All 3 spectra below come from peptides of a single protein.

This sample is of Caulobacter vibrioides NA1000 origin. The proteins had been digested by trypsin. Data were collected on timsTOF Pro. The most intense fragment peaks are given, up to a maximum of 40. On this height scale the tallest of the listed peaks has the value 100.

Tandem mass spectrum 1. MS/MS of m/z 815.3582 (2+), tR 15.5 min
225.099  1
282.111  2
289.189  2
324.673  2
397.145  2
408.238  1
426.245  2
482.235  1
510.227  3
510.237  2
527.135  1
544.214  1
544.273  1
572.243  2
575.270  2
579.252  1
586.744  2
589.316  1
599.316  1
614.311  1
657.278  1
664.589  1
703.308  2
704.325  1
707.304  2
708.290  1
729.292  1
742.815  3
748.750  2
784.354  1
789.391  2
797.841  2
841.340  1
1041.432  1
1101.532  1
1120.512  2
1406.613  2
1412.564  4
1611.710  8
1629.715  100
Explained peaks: 289.189 -> y_3+ | 426.245 -> y_4+ | 589.316 -> y_5+ | 789.391 -> y_7+ | 1120.512 -> y_10+ | 703.308 -> y_13++ | 225.099 -> b_2+ | 397.145 -> b_4+ | 510.227 -> b_5+ | 841.340 -> b_8+ | 1041.432 -> b_10+ | 1412.564 -> b_13+ | 408.238 -> y_4-H2O+ | 579.252 -> b_6-H2O+ | 708.290 -> b_7-H2O+ | 482.235 -> a_5+ | 1629.715 -> precursor+
Call: SHGDLSEN[Deamidated]AEYHAAK [near certain, 99%]

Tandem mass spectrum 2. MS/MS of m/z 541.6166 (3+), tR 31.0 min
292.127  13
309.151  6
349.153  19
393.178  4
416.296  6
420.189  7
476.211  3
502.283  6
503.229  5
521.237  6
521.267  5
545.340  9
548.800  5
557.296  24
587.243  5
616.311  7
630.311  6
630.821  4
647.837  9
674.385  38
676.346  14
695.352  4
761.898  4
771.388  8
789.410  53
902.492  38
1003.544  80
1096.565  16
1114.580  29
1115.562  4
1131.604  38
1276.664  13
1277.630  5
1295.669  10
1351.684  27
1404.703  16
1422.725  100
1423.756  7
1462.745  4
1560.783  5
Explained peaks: 416.296 -> y_3+ | 545.340 -> y_4+ | 674.385 -> y_5+ | 789.410 -> y_6+ | 902.492 -> y_7+ | 1003.544 -> y_8+ | 1131.604 -> y_9+ | 647.837 -> y_10++ | 1351.684 -> y_11+ | 676.346 -> y_11++ | 1422.725 -> y_12+ | 1114.580 -> y_9-NH3+ | 557.296 -> y_9-H2O++ | 1276.664 -> y_10-H2O+ | 1277.630 -> y_10-NH3+ | 1404.703 -> y_12-H2O+ | 292.127 -> int YQ | 349.153 -> int GYQ | 393.178 -> int YQT | 420.189 -> int AGYQ
Call: TVAGYQTLDEELKR [near certain, 99%]

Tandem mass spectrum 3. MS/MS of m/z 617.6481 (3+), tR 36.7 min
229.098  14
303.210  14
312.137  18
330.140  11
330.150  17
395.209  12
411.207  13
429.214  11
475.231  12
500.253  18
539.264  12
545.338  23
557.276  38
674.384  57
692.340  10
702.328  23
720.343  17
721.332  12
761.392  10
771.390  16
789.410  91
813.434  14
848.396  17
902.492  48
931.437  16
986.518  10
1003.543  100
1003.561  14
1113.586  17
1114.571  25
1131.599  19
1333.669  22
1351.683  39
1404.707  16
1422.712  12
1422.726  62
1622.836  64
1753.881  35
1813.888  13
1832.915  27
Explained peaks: 303.210 -> y_2+ | 545.338 -> y_4+ | 674.384 -> y_5+ | 789.410 -> y_6+ | 395.209 -> y_6++ | 902.492 -> y_7+ | 1003.543 -> y_8+ | 1131.599 -> y_9+ | 1351.683 -> y_11+ | 1422.726 -> y_12+ | 761.392 -> y_13++ | 1622.836 -> y_14+ | 1753.881 -> y_15+ | 229.098 -> b_2+ | 330.150 -> b_3+ | 429.214 -> b_4+ | 500.253 -> b_5+ | 557.276 -> b_6+ | 720.343 -> b_7+ | 848.396 -> b_8+ | 771.390 -> y_6-H2O+ | 986.518 -> y_8-NH3+ | 1113.586 -> y_9-H2O+ | 1114.571 -> y_9-NH3+ | 1333.669 -> y_11-H2O+ | 1404.707 -> y_12-H2O+ | 312.137 -> b_3-H2O+ | 411.207 -> b_4-H2O+ | 539.264 -> b_6-H2O+ | 702.328 -> b_7-H2O+ | 931.437 -> b_9-H2O+ | 692.340 -> a_7+
Call: PMTVAGYQTLDEELKR [near certain, 99%]

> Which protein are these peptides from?
Transcription elongation factor GreA (greA, B8H1V7).

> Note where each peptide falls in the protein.
PMTVAGYQTLDEELKR (5-20), TVAGYQTLDEELKR (7-20), SHGDLSENAEYHAAK (38-52).

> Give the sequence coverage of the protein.
The peptides cover 31 of the 157 residues, i.e. 20%.